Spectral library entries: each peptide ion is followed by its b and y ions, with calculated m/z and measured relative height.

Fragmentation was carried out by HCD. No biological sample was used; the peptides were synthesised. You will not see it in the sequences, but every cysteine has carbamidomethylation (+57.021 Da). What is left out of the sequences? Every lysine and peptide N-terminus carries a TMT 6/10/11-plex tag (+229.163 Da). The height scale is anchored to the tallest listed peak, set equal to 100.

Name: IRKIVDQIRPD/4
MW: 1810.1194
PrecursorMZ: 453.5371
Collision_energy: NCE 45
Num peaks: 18
231.098 54 y2
250.181 13 b2++
286.209 3 b3+++
343.254 15 b1
356.927 4 b5+++
387.199 17 y3
395.269 100 b6+++
437.955 15 b7+++
485.352 3 b4++
499.355 11 b2
500.283 14 y4
534.887 4 b5++
592.400 26 b6++
628.341 36 y5
656.429 9 b7++
743.368 19 y6
842.437 10 y7
955.521 4 y8

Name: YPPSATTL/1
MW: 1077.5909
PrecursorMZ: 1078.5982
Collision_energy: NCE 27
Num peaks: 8
393.234 23 b1
490.286 6 b2
589.319 2 y6
674.371 3 b4
686.372 100 y7
745.408 5 b5
846.456 5 b6
947.504 4 b7

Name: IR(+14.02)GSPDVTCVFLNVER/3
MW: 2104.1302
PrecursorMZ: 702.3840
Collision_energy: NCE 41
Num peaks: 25
175.119 26 y1
257.189 3 b2++
285.700 1 b3++
304.162 4 y2
329.216 3 b4++
343.254 5 b1
403.230 4 y3
435.256 100 b6++
484.790 9 b7++
517.273 13 y4
535.314 10 b8++
615.329 13 b9++
630.357 15 y5
657.424 2 b4
664.863 5 b10++
738.398 2 b11++
777.425 27 y6
869.504 20 b6
876.494 12 y7
968.573 3 b7
1036.524 10 y8
1069.620 3 b8
1137.572 7 y9
1236.641 4 y10
1448.720 1 y12

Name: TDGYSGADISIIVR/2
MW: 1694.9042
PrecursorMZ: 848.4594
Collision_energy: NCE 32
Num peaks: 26
175.119 55 y1
274.187 7 y2
331.218 21 b1
387.271 8 y3
446.245 81 b2
500.355 4 y4
503.266 13 b3
587.388 8 y5
666.330 19 b4
700.472 100 y6
753.362 12 b5
810.383 6 b6
815.499 7 y7
881.420 10 b7
886.536 4 y8
943.557 12 y9
996.447 64 b8
1030.589 16 y10
1109.531 7 b9
1193.652 5 y11
1196.563 10 b10
1250.674 36 y12
1309.647 7 b11
1365.701 7 y13
1422.731 6 b12
1521.800 4 b13

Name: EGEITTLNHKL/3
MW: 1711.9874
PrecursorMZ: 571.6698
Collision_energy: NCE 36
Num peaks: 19
132.102 7 y1
313.713 39 y3++
359.213 9 b1
370.734 21 y4++
416.234 7 b2
427.276 8 y5++
477.800 8 y6++
489.360 100 y2
545.277 84 b3
612.825 10 b9++
626.419 57 y3
658.361 62 b4
740.462 52 y4
759.409 42 b5
853.546 11 y5
860.456 45 b6
954.593 10 y6
973.540 16 b7
1087.583 27 b8